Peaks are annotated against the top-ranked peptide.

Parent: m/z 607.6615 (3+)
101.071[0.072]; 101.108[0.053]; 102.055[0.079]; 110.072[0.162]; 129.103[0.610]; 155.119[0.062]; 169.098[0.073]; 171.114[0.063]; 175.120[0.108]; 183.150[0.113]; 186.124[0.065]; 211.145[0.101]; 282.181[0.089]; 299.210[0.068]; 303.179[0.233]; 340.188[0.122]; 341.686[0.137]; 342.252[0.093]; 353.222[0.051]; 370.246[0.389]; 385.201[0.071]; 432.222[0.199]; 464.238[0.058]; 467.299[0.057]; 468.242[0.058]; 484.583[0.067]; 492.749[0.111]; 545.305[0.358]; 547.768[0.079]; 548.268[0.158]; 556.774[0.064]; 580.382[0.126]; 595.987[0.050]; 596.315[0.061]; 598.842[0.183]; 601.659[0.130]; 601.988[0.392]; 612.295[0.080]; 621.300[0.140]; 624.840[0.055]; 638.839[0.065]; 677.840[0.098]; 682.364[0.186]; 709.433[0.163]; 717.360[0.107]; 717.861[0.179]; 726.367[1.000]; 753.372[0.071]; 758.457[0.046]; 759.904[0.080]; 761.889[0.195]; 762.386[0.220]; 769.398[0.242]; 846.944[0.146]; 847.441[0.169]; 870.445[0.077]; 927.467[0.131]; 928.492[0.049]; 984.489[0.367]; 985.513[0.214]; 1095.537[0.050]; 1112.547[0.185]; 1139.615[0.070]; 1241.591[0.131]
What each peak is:
y1: 175.120
y2: 303.179
y3: 432.222
y4: 545.305
y5: 682.364
y5++: 341.686
y6: 769.398
y6++: 385.201
y7: 870.445
y8: 927.467
y8++: 464.238
y9: 984.489
y9++: 492.749
y10: 1112.547
y10++: 556.774
y11: 1241.591
y11++: 621.300
y12++: 677.840
y13++: 726.367
y14++: 761.889
y16++: 846.944
b2: 186.124
b3: 299.210
b4: 370.246
b5: 467.299
b6: 580.382
b7: 709.433
b12: 1139.615
b13++: 638.839
b15++: 759.904
y10-H2O++: 547.768
y10-NH3++: 548.268
y11-H2O++: 612.295
y13-H2O++: 717.360
y13-NH3++: 717.861
y14-NH3++: 753.372
b2-NH3: 169.098
b3-NH3: 282.181
b4-NH3: 353.222
a1: 101.108
a4: 342.252
p-H2O+++: 601.659
p-NH3+++: 601.988
int. GL: 171.114
int. PL-CO: 183.150
int. PL: 211.145
int. PLE: 340.188
Imm-Q: 101.071
Imm-E: 102.055
Imm-H: 110.072
y14++ isotope: 762.386
y16++ isotope: 847.441
Potential peptides: {"KGLAPLEQGGTSHLEQR": "near certain, 99%"}
Modified residues: none
Molecular formula: C77H129N25O26
Mass error: +4.7 ppm
Explained intensity: 84%
Bond coverage: 16 of 16
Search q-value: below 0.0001
Protein: Cobyric acid synthase (cobQ, A0A1M6B9Z4)
Order not fixed by the main ion series: none

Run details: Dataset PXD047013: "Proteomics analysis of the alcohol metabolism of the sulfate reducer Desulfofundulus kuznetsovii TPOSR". The sample was obtained from Desulfofundulus sp. TPOSR. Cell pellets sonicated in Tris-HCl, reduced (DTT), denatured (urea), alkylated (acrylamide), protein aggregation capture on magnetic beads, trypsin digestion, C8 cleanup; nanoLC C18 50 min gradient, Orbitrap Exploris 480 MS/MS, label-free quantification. Sample details: strain: TPOSR (DSM 110707); genome: GCF_011393055.1; material: cells; treatment: lactate (20 mM) as electron donor; time: mid-exponential phase. Protease for the digest: trypsin. Acquired on Orbitrap Exploris 480 with HCD.